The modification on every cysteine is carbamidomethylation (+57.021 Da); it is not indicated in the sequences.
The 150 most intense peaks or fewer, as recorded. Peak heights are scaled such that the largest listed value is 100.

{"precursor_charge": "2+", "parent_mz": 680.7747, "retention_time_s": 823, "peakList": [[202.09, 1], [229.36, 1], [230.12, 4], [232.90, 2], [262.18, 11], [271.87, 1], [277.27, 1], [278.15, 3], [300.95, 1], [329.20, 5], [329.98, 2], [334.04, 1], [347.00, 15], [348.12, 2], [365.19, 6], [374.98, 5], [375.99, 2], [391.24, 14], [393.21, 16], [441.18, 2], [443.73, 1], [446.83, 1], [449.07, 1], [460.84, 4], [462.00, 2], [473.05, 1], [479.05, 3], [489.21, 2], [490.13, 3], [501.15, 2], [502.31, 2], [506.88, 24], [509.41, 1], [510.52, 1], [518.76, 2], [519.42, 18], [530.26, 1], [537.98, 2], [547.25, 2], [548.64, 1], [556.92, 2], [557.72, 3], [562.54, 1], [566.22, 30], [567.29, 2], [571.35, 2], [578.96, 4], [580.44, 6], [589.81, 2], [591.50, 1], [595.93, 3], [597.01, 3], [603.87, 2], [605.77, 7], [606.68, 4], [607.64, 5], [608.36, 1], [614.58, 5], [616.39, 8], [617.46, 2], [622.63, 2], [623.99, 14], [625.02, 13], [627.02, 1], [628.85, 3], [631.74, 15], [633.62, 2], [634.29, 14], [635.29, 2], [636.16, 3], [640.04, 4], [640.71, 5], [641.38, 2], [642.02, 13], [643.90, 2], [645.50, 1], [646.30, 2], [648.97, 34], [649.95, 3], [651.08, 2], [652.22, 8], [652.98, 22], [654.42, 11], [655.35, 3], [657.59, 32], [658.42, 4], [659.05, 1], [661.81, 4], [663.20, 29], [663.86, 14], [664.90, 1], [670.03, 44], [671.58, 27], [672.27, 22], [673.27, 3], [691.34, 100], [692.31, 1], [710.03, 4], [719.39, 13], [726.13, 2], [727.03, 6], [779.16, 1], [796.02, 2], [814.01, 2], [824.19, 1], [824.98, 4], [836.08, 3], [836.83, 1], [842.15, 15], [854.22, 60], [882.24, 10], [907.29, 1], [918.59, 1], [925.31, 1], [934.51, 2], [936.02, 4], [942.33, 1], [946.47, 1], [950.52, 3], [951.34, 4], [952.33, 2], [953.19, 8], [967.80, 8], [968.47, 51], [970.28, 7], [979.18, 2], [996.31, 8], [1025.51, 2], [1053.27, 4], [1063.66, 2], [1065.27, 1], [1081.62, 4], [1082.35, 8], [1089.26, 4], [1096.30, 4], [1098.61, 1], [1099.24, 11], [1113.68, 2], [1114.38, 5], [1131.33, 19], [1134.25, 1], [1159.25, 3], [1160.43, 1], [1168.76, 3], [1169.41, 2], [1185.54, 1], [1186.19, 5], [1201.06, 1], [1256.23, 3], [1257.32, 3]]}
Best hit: NS(fo)YNYGDQESR (90%)
Elemental formula: C55H77N17O24
Precursor mass error: +1.5 ppm
Explained intensity: 47%
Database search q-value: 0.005
Protein: Aldehyde-alcohol dehydrogenase (C8U37_1337, A0A2T5I843)
Location: 696-706
Species: Trichococcus patagoniensis
Observed mass: 1359.535 Da
Residues whose order the peaks leave open: S10-R11
Annotated peaks: 230.12 (b2) | 262.18 (y2) | 365.19 (a3) | 391.24 (y3) | 393.21 (b3) | 489.21 (b4-H2O) | 490.13 (b4-NH3) | 519.42 (y4) | 566.22 (y9++) | 623.99 (y10++) | 634.29 (y5) | 635.29 (y5 13C) | 652.22 (b5-H2O) | 670.03 (b5) | 671.58 (prec-H2O++) | 691.34 (y6) | 692.31 (y6 13C) | 842.15 (b7) | 854.22 (y7) | 951.34 (y8-NH3) | 968.47 (y8) | 970.28 (b8) | 1082.35 (b9-NH3) | 1099.24 (b9) | 1131.33 (y9)

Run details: Sample: Trichococcus patagoniensis. The peptides result from digestion with trypsin. The measurements used LTQ Orbitrap as the mass spectrometer and CID for fragmentation. Fragment m/z values are accurate only to about 0.5.